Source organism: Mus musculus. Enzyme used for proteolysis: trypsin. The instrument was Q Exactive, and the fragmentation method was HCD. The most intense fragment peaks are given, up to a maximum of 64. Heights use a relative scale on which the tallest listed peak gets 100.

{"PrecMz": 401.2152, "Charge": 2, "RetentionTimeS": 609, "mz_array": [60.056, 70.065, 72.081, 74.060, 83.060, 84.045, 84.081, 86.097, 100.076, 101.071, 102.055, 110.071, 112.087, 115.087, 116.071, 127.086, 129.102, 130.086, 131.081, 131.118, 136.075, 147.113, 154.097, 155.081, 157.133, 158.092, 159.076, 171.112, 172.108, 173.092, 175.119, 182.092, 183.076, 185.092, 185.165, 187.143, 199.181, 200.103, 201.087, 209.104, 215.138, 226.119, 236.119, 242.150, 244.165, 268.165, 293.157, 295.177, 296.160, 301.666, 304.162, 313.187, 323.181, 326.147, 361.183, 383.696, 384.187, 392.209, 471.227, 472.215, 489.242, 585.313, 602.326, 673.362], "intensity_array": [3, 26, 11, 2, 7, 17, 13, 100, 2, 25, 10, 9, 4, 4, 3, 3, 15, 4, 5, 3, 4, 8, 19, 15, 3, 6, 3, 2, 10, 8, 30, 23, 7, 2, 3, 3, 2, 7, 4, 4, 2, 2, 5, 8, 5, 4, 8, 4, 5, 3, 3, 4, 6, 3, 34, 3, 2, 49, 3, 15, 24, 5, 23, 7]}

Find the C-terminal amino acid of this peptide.
R = arginine.

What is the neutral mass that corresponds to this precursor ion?
That works out to 800.416 Da: (m/z − 1.00728) × 2.

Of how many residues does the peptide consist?
Its length is 7 residues.

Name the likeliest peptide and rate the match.
QALQGER
Probability: 99%
Other contenders: none in contention

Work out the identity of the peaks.
* 175.119 = y1
* 304.162 = y2
* 361.183 = y3
* 489.242 = y4
* 602.326 = y5
* 301.666 = y5++
* 673.362 = y6
* 200.103 = b2
* 313.187 = b3
* 158.092 = y1-NH3
* 471.227 = y4-H2O
* 472.215 = y4-NH3
* 236.119 = y4-H2O++
* 182.092 = b2-H2O
* 183.076 = b2-NH3
* 295.177 = b3-H2O
* 296.160 = b3-NH3
* 101.071 = a1
* 172.108 = a2
* 392.209 = parent-H2O++
* 242.150 = LQ internal
* 84.045 = immonium E-H2O
* 86.097 = immonium L/I
* 102.055 = immonium E
* 112.087 = immonium R-NH3

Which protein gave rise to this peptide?
Neurofilament light polypeptide (Nefl, P08551), residues 158 to 164.